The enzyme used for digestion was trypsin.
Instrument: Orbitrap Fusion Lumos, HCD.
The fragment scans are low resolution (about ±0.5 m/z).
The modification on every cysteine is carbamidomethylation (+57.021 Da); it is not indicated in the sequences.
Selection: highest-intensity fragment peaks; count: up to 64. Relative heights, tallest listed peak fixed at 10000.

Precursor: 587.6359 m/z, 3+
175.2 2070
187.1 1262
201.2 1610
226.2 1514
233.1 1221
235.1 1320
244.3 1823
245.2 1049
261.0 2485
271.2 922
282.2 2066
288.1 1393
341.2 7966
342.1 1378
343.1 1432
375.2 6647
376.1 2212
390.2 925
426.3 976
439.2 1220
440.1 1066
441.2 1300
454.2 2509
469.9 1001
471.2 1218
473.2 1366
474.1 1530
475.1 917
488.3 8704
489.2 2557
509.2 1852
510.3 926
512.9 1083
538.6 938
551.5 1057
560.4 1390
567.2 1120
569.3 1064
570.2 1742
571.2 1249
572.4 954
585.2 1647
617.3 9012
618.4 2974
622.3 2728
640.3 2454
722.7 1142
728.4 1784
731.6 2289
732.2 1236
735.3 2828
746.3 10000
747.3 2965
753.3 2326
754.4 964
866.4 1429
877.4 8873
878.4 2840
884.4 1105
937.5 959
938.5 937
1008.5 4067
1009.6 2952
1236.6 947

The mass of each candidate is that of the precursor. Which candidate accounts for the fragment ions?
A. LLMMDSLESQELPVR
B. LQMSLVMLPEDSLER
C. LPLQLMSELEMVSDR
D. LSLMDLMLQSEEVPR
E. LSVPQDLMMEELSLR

Candidate E. Tally of matched b and y ions: 2 for A, 1 for B, 2 for C, 3 for D and 16 for E.

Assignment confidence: 0.99
Explained peaks:
m/z 175.2: y_1
m/z 201.2: b_2
m/z 282.2: b_3-H2O
m/z 288.1: y_2
m/z 375.2: y_3
m/z 376.1: y_3 isotope
m/z 439.2: y_7++
m/z 471.2: y_4-NH3
m/z 488.3: y_4
m/z 489.2: y_4 isotope
m/z 617.3: y_5
m/z 618.4: y_5 isotope
m/z 622.3: b_6-H2O
m/z 640.3: b_6
m/z 728.4: y_6-H2O or b_13-H2O++
m/z 731.6: y_12++
m/z 746.3: y_6
m/z 747.3: y_6 isotope
m/z 753.3: b_7
m/z 754.4: b_7 isotope
m/z 866.4: b_8-H2O
m/z 877.4: y_7
m/z 878.4: y_7 isotope
m/z 884.4: b_8
m/z 1008.5: y_8
m/z 1009.6: y_8 isotope
m/z 1236.6: y_10